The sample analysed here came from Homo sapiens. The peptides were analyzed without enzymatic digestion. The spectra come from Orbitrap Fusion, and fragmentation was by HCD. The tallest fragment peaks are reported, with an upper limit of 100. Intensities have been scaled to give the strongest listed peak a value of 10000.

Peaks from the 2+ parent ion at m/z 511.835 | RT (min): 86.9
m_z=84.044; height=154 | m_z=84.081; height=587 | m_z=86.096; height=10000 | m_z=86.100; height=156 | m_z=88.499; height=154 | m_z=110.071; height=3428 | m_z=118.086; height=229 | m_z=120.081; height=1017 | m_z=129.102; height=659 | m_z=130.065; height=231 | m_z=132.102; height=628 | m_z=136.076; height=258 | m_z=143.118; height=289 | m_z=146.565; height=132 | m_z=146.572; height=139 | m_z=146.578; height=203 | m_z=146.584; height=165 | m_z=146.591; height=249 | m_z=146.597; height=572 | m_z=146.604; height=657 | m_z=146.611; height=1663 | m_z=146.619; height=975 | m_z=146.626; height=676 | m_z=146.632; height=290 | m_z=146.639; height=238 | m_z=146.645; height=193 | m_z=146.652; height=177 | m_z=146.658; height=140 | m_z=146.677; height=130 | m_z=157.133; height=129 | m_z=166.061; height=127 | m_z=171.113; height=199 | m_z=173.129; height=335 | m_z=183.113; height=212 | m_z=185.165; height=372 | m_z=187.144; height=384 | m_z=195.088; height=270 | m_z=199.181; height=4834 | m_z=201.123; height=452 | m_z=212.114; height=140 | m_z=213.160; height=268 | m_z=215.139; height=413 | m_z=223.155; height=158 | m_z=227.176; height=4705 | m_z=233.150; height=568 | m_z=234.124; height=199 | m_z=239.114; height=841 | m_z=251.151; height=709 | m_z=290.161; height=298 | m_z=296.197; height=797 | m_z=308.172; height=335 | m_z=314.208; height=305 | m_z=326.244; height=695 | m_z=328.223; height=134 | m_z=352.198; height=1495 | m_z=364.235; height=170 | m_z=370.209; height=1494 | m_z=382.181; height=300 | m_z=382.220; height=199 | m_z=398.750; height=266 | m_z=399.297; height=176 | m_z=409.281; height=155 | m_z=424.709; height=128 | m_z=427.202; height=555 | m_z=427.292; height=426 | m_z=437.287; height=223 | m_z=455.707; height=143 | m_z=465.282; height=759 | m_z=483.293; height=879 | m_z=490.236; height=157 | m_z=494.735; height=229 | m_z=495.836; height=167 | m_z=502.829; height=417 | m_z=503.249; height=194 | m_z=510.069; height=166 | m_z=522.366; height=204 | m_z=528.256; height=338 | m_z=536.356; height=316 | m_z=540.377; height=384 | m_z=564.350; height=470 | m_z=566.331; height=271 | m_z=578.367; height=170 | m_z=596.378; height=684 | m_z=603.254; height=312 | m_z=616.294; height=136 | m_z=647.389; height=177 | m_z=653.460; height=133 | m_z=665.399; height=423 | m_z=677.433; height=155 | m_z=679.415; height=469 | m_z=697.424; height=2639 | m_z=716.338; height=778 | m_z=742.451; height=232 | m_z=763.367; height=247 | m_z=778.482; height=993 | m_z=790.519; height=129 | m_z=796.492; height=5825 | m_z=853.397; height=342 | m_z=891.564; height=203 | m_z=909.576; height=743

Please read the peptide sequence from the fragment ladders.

The uncharged mass of the precursor at m/z 511.835 (2+) is 1021.655 Da.

y series | from C-terminus | start H2O + H+ (19.018):
y1 132.102: +113.084 = L/I
y2 233.150: +101.048 = T
y3 370.209: +137.059 = H
y4 483.293: +113.084 = L/I
y5 596.378: +113.085 = L/I
y6 697.424: +101.046 = T
y7 796.492: +99.068 = V
y8 909.576: +113.084 = L/I
Gap between the last y ion and the whole peptide (MH+): 113.09 = L/I

b series, N-terminal residue first, counted from a proton (1.007):
b2 227.176: +226.169 = tentatively L/I + L/I
b3 326.244: +99.068 = V
b4 427.292: +101.048 = T
b5 540.377: +113.085 = L/I
b6 653.460: +113.083 = L/I
b7 790.519: +137.059 = H
b8 891.564: +101.045 = T
Subtracting water and the last b ion from MH+: 113.09 = L/I

Calculated mass 1021.654 Da; matched peptide ILVTLLHTL. The steps do not tell L from I, so the letters chosen there are not shown by the ladders.

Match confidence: 99%
Annotation:
86.096 immonium L/I
110.071 immonium H
132.102 y(1)+
173.129 VT-CO internal
183.113 VT-H2O internal
185.165 LV-CO internal
199.181 a(2)+
201.123 VT internal
213.160 LV internal
215.139 y(2)-H2O+
223.155 LH-CO internal
227.176 b(2)+
233.150 y(2)+
239.114 HT internal
251.151 LH internal
296.197 LVT-H2O internal
314.208 LVT internal
326.244 b(3)+
328.223 TLL internal
352.198 y(3)-H2O+
364.235 LLH internal
370.209 y(3)+
398.750 y(7)++
399.297 a(4)+
409.281 b(4)-H2O+
427.292 b(4)+
465.282 y(4)-H2O+
483.293 y(4)+
502.829 parent-H2O++
522.366 b(5)-H2O+
540.377 b(5)+
578.367 y(5)-H2O+
596.378 y(5)+
653.460 b(6)+
679.415 y(6)-H2O+
697.424 y(6)+
778.482 y(7)-H2O+
790.519 b(7)+
796.492 y(7)+
891.564 b(8)+
909.576 y(8)+